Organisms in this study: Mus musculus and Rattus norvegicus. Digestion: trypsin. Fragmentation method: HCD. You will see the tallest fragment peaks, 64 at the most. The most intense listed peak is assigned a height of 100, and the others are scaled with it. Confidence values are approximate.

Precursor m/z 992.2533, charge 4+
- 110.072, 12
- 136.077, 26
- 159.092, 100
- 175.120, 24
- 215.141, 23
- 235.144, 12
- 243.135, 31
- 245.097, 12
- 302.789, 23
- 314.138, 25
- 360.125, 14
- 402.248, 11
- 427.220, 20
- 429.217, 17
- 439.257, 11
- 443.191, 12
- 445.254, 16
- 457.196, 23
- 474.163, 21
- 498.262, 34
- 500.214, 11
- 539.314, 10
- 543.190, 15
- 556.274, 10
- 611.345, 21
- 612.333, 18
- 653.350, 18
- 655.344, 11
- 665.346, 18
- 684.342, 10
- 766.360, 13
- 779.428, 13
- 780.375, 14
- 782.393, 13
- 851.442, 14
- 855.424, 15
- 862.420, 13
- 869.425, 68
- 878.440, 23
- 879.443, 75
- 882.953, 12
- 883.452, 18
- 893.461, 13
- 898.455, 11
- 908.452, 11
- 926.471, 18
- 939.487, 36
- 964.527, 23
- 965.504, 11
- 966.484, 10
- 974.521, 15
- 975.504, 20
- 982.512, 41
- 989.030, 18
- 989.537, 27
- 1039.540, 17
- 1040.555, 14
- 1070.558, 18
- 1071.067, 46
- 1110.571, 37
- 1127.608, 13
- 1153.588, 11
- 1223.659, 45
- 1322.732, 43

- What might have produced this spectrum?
  - LEWPTDLAINPM[Oxidation]DNSLYVLDNNVVLQISENHQVR (prob. 99%)

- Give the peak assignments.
  175.12 -> y1+, 402.25 -> y3+, 539.31 -> y4+, 653.35 -> y5+, 782.39 -> y6+, 869.43 -> y7+, 982.51 -> y8+, 1110.57 -> y9+, 1223.66 -> y10+, 612.33 -> y10++, 1322.73 -> y11+, 882.95 -> y15++, 939.49 -> y16++, 989.03 -> y17++, 1070.56 -> y18++, 243.14 -> b2+, 429.22 -> b3+, 855.42 -> b7+, 926.47 -> b8+, 1039.54 -> b9+, 1153.59 -> b10+, 908.45 -> b8-H2O+, 215.14 -> a2+, 245.10 -> int PM[Oxidation], 314.14 -> int PTD, 360.13 -> int PM[Oxidation]D, 427.22 -> int PTDL, 443.19 -> int DNNV, 500.21 -> int WPTD, 611.35 -> int PTDLAI, 110.07 -> H immonium, 136.08 -> Y immonium, 159.09 -> W immonium, 883.45 -> y15++ M+1, 989.54 -> y17++ M+1

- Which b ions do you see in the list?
  b2, b3, b7, b8, b9 and b10.

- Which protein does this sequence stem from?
  Teneurin-4 (Tenm4, Q3UHK6, Mus musculus), residues 1408 to 1441; it is shared, with other genes numbering 2.

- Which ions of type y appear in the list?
  y1, y3, y4, y5, y6, y7, y8, y9, y10, y11, y15, y16, y17 and y18.